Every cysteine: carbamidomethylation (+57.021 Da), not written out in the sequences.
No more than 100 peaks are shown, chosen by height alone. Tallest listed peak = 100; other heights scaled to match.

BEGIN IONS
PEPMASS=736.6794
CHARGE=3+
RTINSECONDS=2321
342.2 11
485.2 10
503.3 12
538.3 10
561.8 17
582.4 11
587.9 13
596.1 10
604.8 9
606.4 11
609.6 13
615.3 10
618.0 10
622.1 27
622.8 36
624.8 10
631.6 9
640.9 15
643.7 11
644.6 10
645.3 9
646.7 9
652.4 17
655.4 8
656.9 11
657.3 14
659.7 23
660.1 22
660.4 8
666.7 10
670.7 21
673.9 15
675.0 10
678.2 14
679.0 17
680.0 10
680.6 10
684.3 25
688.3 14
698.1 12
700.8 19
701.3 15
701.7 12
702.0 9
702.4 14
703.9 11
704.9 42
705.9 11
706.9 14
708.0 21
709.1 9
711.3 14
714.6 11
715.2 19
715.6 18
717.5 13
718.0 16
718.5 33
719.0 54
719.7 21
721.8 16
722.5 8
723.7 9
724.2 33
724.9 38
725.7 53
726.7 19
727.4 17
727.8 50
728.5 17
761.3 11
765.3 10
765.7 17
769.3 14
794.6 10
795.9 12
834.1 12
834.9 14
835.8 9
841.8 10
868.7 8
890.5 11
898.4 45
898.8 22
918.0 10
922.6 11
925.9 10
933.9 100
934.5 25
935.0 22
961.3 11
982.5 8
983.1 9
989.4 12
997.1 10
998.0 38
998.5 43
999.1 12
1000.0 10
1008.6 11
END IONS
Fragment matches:
761.3  y7
890.5  y8 +E
640.9  y11^2+ +YRA
704.9  y12^2+ +Q
769.3  y13^2+ +E
834.1  y14^2+ +E
898.4  y15^2+ +E
933.9  y16^2+ +A
998.0  y17^2+ +Q
342.2  b3 +VNQ
724.2  b12^2+
ID: VNQAEEEQYRAEEDAASLR (confident, 99%)
Calculated monoisotopic mass: 2207.0091 Da | Error: +3.3 ppm | Cleavages seen: 9 of 18 | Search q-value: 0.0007 | Observed mass: 2207.016 Da | Order not fixed by the main ion series: V1-N2, Y9-A11, E13-R19

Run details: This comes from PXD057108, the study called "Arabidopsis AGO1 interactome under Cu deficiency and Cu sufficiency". The sample was obtained from Arabidopsis thaliana. Sample conditions: strain: Col-0; material: seedlings; time: 12 days growth; extract: Strep-Tactin affinity purification of TST-AGO1 complexes. The proteins were cleaved with trypsin. The mass spectrometer used was Orbitrap Fusion, with CID as the fragmentation method. The fragment scans are low resolution (about ±0.5 m/z).